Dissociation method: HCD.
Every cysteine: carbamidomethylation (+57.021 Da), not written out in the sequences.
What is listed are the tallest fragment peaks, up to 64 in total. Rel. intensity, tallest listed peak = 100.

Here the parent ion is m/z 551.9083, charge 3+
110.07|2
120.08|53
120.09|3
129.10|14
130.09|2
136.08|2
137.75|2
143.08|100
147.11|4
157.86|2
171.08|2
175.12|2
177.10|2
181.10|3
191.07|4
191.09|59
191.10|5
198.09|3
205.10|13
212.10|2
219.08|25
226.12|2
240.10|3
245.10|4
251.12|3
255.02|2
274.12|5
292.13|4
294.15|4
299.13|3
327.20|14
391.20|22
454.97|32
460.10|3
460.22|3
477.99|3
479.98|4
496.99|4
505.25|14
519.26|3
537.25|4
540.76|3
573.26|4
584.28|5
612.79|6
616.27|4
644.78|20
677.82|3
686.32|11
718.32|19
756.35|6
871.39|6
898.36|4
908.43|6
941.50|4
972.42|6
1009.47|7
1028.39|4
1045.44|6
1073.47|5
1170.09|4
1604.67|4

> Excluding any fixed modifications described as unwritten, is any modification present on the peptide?
Yes, record oxidation on M14.

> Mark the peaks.
110.07 H immonium
120.08 F immonium
129.10 y1-H2O+
130.09 y1-NH3+
147.11 y1+
177.10 int FG-CO
191.09 a2+
205.10 int FG
212.10 int NP
219.08 b2+
245.10 int PM(ox)
274.12 int FGS-H2O
292.13 int FGS
294.15 y2+
327.20 y3-CH4SO+
391.20 y3+
505.25 y4+
537.25 y9++
584.28 y11-CH4SO++
612.79 y12-CH4SO++
616.27 y11++
644.78 y12++
686.32 y13-CH4SO++
718.32 y13++
756.35 y6+
898.36 b9+
908.43 y8-CH4SO+
972.42 y8+
1009.47 y9-CH4SO+
1073.47 y9+

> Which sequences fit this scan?
- SMFGSATTDNHNPM(ox)K, probability 0.99

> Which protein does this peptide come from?
mRNA export factor RAE1 (RAE1, P78406), residues 16 to 30.

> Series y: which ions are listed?
y1, y2, y3, y4, y6, y8, y9, y11, y12 and y13.